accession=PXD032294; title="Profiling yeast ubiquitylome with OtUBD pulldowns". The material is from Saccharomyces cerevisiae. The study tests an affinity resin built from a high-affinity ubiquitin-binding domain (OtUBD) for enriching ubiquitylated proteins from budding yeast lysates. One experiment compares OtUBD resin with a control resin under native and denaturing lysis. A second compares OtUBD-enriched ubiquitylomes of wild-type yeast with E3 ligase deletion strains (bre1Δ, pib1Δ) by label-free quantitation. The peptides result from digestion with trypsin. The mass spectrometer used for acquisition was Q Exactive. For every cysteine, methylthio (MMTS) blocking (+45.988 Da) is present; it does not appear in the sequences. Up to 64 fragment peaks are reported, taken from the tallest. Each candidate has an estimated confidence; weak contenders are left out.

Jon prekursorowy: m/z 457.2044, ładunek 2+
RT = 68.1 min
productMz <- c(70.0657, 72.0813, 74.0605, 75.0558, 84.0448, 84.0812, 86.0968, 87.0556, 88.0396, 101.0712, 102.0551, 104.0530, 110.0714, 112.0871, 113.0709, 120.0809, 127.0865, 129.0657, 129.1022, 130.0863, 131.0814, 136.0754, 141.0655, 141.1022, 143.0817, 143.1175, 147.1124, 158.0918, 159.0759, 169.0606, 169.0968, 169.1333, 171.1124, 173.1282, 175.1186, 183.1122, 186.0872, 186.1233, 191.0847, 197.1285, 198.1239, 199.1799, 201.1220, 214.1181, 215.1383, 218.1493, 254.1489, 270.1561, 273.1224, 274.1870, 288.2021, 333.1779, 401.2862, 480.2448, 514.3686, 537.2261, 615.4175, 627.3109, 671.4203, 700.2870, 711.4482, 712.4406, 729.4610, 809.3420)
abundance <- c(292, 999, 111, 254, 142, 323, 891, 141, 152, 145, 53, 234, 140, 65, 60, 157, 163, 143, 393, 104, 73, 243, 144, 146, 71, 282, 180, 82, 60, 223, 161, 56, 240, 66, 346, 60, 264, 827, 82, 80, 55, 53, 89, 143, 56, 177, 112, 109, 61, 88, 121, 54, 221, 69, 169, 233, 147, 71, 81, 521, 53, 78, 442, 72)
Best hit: NVYCNVR [highly likely]
PTMs: only the fixed ones
Elemental formula: C37H60N12O11S2
Monoisotopic mass: 912.3946 Da
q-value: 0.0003
Protein: NAD-capped RNA hydrolase NPY1 (NPY1, P53164)
Protein positions: 203-209
Observed mass: 912.394 Da
Order not shown by the fragments: N1-V2, C4-N5
Ion assignments: {"72.0813": "immonium V", "87.0556": "a1", "112.0871": "immonium R-NH3", "136.0754": "immonium Y", "158.0918": "y1-NH3", "175.1186": "y1", "186.1233": "a2", "214.1181": "b2", "274.1870": "y2", "537.2261": "y4", "700.2870": "y5"}